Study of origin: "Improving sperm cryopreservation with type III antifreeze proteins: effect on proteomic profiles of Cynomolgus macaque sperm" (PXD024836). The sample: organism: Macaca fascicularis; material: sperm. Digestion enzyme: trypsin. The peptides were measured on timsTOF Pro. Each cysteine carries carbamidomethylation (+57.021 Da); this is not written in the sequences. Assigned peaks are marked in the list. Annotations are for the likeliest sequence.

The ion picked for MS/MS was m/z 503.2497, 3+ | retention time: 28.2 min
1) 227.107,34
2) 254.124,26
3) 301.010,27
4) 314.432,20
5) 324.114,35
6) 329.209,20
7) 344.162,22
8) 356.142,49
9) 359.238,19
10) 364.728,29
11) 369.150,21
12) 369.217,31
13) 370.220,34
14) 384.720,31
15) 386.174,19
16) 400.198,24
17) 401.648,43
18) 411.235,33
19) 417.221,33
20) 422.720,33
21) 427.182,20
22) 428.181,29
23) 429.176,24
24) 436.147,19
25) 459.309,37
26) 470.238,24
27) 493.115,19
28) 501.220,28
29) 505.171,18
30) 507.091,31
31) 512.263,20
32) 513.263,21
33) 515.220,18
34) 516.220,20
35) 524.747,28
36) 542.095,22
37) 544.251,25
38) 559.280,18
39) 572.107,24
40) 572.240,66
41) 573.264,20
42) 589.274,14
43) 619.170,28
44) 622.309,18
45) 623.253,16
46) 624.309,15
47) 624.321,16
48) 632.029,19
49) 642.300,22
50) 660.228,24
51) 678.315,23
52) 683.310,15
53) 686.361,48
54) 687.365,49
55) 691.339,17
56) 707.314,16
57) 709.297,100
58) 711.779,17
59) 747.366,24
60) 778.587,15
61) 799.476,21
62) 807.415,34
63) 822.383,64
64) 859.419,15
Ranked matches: unknown